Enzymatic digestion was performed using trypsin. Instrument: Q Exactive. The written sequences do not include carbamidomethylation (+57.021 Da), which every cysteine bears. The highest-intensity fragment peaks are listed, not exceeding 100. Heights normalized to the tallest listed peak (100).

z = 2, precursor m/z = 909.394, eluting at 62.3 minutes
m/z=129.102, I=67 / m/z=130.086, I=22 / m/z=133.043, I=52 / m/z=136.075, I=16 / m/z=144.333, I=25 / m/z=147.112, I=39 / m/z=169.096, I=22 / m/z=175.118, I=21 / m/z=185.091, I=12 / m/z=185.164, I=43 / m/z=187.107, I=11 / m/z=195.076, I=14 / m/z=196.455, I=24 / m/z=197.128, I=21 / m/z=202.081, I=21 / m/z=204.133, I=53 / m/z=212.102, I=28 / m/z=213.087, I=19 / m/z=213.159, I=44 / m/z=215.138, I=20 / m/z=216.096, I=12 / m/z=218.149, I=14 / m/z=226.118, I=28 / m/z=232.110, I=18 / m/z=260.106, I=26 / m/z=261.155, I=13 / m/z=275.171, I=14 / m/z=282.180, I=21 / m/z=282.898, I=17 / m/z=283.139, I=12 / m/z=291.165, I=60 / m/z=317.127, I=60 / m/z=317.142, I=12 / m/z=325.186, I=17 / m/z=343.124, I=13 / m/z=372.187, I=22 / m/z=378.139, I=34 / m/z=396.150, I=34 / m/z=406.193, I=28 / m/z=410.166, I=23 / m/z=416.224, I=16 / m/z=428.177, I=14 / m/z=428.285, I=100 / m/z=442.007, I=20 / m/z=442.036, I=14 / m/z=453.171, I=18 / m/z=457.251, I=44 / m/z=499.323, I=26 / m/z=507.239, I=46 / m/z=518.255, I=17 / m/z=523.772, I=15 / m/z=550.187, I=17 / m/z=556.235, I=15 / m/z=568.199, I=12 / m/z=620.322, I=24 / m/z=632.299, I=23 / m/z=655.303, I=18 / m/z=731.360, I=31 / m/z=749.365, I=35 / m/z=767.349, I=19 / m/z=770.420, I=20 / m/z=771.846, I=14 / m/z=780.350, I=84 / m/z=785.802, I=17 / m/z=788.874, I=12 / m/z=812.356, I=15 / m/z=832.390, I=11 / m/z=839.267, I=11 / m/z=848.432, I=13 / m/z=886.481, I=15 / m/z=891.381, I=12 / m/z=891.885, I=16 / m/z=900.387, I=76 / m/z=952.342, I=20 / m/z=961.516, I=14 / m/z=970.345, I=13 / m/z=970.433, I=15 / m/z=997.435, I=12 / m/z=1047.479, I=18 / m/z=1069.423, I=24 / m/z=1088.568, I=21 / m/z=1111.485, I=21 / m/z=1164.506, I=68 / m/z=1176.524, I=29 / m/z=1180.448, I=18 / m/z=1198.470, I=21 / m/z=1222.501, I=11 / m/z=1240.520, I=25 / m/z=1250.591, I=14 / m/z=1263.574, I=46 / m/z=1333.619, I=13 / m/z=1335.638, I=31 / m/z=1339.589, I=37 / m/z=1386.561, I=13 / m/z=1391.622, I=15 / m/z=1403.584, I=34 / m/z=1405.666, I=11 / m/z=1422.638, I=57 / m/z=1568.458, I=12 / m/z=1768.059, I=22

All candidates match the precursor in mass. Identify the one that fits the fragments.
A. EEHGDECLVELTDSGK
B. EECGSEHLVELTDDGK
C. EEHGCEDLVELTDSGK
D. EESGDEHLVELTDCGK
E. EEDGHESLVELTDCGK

Answer: A (EEHGDECLVELTDSGK).

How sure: 0.99
Peak annotations: 129.102 [y1-H2O], 130.086 [y1-NH3], 133.043 [immonium C(cam)], 147.112 [y1], 187.107 [y2-NH3], 204.133 [y2], 291.165 [y3], 378.139 [b3-H2O], 396.150 [b3], 406.193 [y4], 453.171 [b4], 507.239 [y5], 550.187 [b5-H2O], 568.199 [b5], 620.322 [y6], 731.360 [y7-H2O], 749.365 [y7], 780.350 [y14^2+], 839.267 [b7-H2O], 848.432 [y8], 900.387 [prec-H2O^2+], 952.342 [b8-H2O], 961.516 [y9], 970.345 [b8], 1069.423 [b9], 1180.448 [b10-H2O], 1198.470 [b10], 1250.591 [y11], 1422.638 [y13]